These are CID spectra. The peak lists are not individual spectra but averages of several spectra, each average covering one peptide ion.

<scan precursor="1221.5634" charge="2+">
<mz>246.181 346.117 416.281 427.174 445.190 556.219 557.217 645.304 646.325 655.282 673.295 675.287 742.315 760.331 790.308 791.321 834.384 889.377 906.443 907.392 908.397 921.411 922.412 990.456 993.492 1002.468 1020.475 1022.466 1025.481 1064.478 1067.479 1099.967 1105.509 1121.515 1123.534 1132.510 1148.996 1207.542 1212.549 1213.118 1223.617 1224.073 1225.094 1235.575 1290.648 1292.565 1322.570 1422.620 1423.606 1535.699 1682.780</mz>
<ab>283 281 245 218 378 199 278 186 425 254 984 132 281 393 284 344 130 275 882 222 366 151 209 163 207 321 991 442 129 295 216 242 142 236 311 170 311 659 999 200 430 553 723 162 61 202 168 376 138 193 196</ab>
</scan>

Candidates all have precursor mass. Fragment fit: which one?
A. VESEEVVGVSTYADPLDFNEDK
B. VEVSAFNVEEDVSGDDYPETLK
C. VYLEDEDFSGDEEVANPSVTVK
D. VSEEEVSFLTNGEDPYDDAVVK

Answer: D
b and y ions matched to peaks: 2 for A, 1 for B, 1 for C and 16 for D.

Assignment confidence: high
Ions assigned:
ion	m/z
y2	246.181
int(SEE)	346.117
y4	416.281
b4-H2O	427.174
b4	445.190
b5-H2O	556.219
a6	645.304
y6	646.325
b6-H2O	655.282
b6	673.295
b7-H2O	742.315
b7	760.331
b8-H2O	889.377
y8	906.443
b8	907.392
y18-H2O(2+)	990.456
b9-H2O	1002.468
b9	1020.475
b10	1121.515
y10-H2O	1132.510
y11	1207.542
parent-H2O(2+)	1212.549
b11	1235.575
b12	1292.565
y13	1422.620
y13 13C	1423.606
y14	1535.699
y15	1682.780